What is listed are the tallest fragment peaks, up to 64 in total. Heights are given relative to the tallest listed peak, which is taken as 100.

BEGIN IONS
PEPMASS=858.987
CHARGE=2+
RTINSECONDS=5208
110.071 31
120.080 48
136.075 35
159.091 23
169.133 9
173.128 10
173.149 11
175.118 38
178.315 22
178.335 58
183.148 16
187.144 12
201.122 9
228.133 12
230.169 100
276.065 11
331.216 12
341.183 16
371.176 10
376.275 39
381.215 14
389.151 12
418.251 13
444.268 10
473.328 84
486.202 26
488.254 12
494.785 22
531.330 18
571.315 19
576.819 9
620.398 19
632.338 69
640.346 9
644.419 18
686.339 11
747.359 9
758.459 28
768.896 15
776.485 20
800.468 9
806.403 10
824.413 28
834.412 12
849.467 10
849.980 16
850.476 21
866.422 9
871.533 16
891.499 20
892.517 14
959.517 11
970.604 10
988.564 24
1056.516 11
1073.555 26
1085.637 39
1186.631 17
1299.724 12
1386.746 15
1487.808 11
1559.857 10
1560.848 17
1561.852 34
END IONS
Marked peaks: y1 (175.118), y6 (632.338), y7 (747.359), y9 (959.517), y10 (1073.555), y11 (1186.631), y12 (1299.724), y13 (1386.746), b1 (331.216), b2 (418.251), b3 (531.330), b4 (644.419), b5 (758.459), b6 (871.533), b7 (970.604), b8 (1085.637), y10-NH3 (1056.516), parent-H2O++ (849.980), parent-NH3++ (850.476), tag ion (230.169)
What it could be:
* [TMT6plex]-TSLLNLVDLAGSER | 0.99
Mods: a TMT 6/10/11-plex tag on the N-terminus
Share of listed intensity explained: 37%
Source protein: Kinesin-like protein KIF15 (KIF15, Q9NS87)
Location: 258-271
Taxon: Homo sapiens
Neutral mass: 1715.959 Da
Order not shown by the fragments: L9-E13

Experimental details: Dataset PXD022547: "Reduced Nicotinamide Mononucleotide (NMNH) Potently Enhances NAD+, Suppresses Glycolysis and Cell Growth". Derived from Homo sapiens. Sample details: material: cultured cells. Proteins were proteolysed with trypsin. Run on Orbitrap Fusion Lumos, fragmented with HCD.